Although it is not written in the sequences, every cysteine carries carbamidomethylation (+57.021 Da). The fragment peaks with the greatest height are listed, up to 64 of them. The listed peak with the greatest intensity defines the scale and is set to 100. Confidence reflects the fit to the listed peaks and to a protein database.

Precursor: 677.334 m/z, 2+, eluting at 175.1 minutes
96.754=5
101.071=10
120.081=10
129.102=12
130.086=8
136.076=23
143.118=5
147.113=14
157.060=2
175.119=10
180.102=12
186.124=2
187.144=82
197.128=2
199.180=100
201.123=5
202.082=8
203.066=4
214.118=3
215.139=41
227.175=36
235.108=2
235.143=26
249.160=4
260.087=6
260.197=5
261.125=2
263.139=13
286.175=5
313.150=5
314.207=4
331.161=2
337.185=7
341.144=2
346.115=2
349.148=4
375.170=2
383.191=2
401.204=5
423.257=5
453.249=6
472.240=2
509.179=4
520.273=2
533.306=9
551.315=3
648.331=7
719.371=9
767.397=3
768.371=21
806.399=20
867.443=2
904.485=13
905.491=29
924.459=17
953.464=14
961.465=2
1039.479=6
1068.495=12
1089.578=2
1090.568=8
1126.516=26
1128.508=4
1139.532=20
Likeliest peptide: TLADFSADSSAIR (99%)
Modifications: none; Elemental formula: C57H92N16O22; Calculated mass: 1352.6572 Da; Explained intensity: 34%; Protein match: Peptidase M3A/M3B catalytic domain-containing protein (TRIADDRAFT_22587, B3RQH1); Residues the ladder does not order: T1-L2, S9-I12
Annotation: y1 at 175.119, y5 at 533.306, y6 at 648.331, y7 at 719.371, y8 at 806.399, y9 at 953.464, y10 at 1068.495, y11 at 1139.532, b2 at 215.139, b3 at 286.175, b4 at 401.204, b2-H2O at 197.128, b4-H2O at 383.191, a2 at 187.144, Imm-F at 120.081
Probably mixed in: LLSDGVGCQYLK (2+), giving y1 at 147.113, b2 at 227.175, y2 at 260.197, b3 at 314.207, y3 at 423.257, y4 at 551.315, y6 at 768.371, y7 at 867.443, y8 at 924.459, y10 at 1126.516

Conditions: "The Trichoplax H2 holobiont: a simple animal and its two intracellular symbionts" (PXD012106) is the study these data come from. This one is from Trichoplax sp. H2. Sample details: material: whole animals. Proteins were subjected to digestion with trypsin. Note that the data were acquired on Q Exactive with HCD fragmentation.